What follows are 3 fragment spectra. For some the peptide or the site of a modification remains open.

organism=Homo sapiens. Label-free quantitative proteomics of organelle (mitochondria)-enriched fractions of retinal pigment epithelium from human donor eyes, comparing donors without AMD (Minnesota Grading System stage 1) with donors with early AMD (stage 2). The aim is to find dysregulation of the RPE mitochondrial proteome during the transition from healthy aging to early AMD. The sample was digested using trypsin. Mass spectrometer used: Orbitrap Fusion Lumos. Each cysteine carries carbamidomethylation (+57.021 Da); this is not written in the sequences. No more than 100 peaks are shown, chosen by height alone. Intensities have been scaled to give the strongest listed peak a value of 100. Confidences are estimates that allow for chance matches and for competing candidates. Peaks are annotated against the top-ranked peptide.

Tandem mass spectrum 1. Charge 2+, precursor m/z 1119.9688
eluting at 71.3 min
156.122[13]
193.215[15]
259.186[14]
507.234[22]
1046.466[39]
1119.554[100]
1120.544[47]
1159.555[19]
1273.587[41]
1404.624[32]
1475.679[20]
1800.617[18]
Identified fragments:
- 507.234: y4
- 1046.466: y10
- 1159.555: y11 +I
- 1273.587: y12 +N
- 1404.624: y13 +M
- 1475.679: y14 +A
Candidate: EGICGSCAMNIN(-nh3)GGNTLACTR 20%; or EGICGSCAMNINGGN(-nh3)TLACTR 20%; or something else 60%
Too few site-determining ions to place the modification firmly.

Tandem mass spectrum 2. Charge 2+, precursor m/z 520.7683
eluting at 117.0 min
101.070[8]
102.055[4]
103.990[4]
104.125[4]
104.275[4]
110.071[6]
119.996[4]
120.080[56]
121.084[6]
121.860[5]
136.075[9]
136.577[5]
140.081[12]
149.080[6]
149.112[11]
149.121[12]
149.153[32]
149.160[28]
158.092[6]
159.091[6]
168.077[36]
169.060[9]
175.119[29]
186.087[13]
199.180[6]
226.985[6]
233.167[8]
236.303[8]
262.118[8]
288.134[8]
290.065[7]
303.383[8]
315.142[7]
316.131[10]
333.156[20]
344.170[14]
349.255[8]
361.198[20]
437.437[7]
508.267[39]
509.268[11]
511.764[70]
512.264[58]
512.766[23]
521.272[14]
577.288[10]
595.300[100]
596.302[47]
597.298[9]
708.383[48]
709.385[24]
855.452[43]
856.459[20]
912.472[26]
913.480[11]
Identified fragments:
- 175.119: y1 +R
- 361.198: y2 +W
- 508.267: y3 +F
- 595.300: y4 +S
- 708.383: y5 +L
- 855.452: y6 +F
- 912.472: y7 +G
- 186.087: b2 +QG
- 333.156: b3 +F
- 344.170: y2-NH3
- 577.288: y4-H2O
- 168.077: b2-H2O
- 169.060: b2-NH3
- 315.142: b3-H2O
- 316.131: b3-NH3
- 101.070: a1
- 158.092: a2
- 511.764: parent-H2O++
- 120.080: immonium F
- 159.091: immonium W
- 121.084: immonium F isotope
- 509.268: y3 isotope
- 512.264: parent-H2O++ isotope
- 512.766: parent-H2O++ 2nd isotope
- 596.302: y4 isotope
- 709.385: y5 isotope
- 856.459: y6 isotope
- 913.480: y7 isotope
Candidate: QGFLSFWR 99%

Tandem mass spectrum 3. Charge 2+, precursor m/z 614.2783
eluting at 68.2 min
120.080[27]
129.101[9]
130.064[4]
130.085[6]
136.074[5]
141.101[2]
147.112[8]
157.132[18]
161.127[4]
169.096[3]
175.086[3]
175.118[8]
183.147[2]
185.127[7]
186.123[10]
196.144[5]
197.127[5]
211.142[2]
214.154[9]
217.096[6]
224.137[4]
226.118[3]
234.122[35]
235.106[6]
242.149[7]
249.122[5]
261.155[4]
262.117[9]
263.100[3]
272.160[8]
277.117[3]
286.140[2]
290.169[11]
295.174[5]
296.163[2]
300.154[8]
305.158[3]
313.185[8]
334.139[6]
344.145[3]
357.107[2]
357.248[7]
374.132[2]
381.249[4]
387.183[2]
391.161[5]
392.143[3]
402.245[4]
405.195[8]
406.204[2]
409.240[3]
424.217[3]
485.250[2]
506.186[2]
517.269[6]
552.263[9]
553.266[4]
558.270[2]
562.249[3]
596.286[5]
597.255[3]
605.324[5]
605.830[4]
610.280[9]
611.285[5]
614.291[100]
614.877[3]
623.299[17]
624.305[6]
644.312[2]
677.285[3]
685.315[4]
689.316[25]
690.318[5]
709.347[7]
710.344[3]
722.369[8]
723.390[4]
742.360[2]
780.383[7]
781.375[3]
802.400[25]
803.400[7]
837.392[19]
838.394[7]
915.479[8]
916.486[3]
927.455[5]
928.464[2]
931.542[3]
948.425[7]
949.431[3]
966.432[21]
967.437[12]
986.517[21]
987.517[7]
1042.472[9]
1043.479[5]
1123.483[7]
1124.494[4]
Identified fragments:
- 147.112: y1 +K
- 290.169: y2 +E(me)
- 405.195: y3 +D
- 552.263: y4 +F
- 623.299: y5 +A
- 722.369: y6 +V
- 837.392: y7 +D
- 966.432: y8 +E
- 262.117: b2 +NF
- 391.161: b3 +E
- 506.186: b4 +D
- 129.101: y1-H2O
- 130.085: y1-NH3
- 272.160: y2-H2O
- 387.183: y3-H2O
- 948.425: y8-H2O
- 374.132: b3-NH3
- 234.122: a2
- 286.140: internal DVA
- 334.139: internal AFD
- 344.145: internal EDV
- 392.143: internal FED
- 120.080: immonium F
- 553.266: y4 isotope
- 624.305: y5 isotope
- 838.394: y7 isotope
- 949.431: y8-H2O isotope
- 967.437: y8 isotope
Candidate: NFEDVAFDE(me)K 90%